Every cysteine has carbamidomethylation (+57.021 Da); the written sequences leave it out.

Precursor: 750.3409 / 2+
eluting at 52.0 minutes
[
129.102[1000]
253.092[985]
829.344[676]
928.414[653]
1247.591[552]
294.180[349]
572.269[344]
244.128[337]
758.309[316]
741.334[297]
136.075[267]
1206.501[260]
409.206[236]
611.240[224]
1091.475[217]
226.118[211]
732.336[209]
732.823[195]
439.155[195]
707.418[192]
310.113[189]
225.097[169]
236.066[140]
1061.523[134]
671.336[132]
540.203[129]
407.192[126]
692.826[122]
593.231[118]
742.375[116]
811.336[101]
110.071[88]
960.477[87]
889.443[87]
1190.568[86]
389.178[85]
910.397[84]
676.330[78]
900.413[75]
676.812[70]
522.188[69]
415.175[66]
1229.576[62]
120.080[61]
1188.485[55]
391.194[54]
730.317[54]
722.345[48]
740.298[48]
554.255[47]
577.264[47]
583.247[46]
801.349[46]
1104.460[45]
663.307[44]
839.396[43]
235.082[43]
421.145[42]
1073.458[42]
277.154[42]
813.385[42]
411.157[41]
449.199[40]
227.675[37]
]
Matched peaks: 110.071 imm H | 120.080 imm F | 136.075 imm Y | 225.097 a2 | 235.082 b2-H2O | 244.128 int DK | 253.092 b2 | 277.154 y2-NH3 | 294.180 y2 | 310.113 b3 | 391.194 y3-H2O | 407.192 int YDK | 409.206 y3 | 415.175 b8^2+ | 421.145 b4-H2O | 439.155 b4 | 449.199 int ETAF | 522.188 b5-H2O | 540.203 b5 | 554.255 y4-H2O | 572.269 y4 | 583.247 a6 | 593.231 b6-H2O | 611.240 b6 | 671.336 y5 | 692.826 y12^2+ | 730.317 a7 | 740.298 b7-H2O | 741.334 precursor-H2O^2+ | 742.375 y6 | 758.309 b7 | 801.349 a8 | 811.336 b8-H2O | 829.344 b8 | 889.443 y7 | 900.413 a9 | 910.397 b9-H2O | 928.414 b9 | 960.477 y8 | 1061.523 y9 | 1073.458 b10-H2O | 1091.475 b10 | 1188.485 b11-H2O | 1190.568 y10 | 1206.501 b11 | 1229.576 y11-H2O | 1247.591 y11
Proposed peptides:
1. DHGETAFAVYDKF | 0.99
Chemical formula: C69H94N16O22; Theoretical neutral mass: 1498.6729 Da; Error: -3.7 ppm; Explained intensity: 77%; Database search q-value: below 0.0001; From protein: Tenascin (TNC, P24821); Residues: 2078-2090; Taxon: Homo sapiens; Neutral mass: 1498.667 Da; Cleavage: one end was not made by the enzyme; Residues the ladder does not order: K12-F13

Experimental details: The sample was prepared from Homo sapiens. Proteomic analysis of colon biopsy tissue from ulcerative colitis patients, comparing responders and non-responders to infliximab, and severe versus mild disease without infliximab history. The aim is to identify candidate drug targets and predictors of non-response to infliximab. The digest was prepared with trypsin. The instrument was Orbitrap Exploris 480, and the fragmentation method was HCD.